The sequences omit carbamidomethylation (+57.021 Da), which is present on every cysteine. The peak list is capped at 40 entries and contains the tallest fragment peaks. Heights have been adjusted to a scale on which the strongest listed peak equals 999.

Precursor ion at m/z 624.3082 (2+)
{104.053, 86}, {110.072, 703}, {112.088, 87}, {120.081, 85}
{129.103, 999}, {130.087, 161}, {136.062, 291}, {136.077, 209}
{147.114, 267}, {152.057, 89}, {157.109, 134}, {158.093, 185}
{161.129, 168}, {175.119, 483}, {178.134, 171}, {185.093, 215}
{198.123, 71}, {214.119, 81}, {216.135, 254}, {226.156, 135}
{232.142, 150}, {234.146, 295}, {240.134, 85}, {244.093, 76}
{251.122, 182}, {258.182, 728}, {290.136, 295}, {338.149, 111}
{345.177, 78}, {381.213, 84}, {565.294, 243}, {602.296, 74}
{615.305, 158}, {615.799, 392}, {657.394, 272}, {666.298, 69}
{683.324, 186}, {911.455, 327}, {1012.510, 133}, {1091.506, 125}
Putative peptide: RPQWDSTTTR - highly likely, 90%
Modified residues: none | Chemical formula: C52H82N18O18 | Error: -2.9 ppm | Explained intensity: 26% | Bond coverage: 3 of 9 | Source protein: Nucleolar GTP-binding protein 2 (NCU04166, Q1K6P4) | Position in protein: 127-136 | Organism: Neurospora crassa | Measured neutral mass: 1246.602 Da | Order taken from the database: P2-D5, S6-T9
Assigned peaks: 112.088 (imm R-NH3), 157.109 (y1-H2O), 158.093 (y1-NH3), 175.119 (y1), 290.136 (int. STT), 565.294 (y5), 615.305 (prec-H2O^2), 615.799 (prec-NH3^2), 666.298 (b5-NH3), 683.324 (b5), 1091.506 (y9)

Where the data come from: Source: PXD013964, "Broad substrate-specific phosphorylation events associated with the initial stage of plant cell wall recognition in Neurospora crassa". This sample is of Neurospora crassa origin. Proteolysis: trypsin. Acquisition instrument: Q Exactive.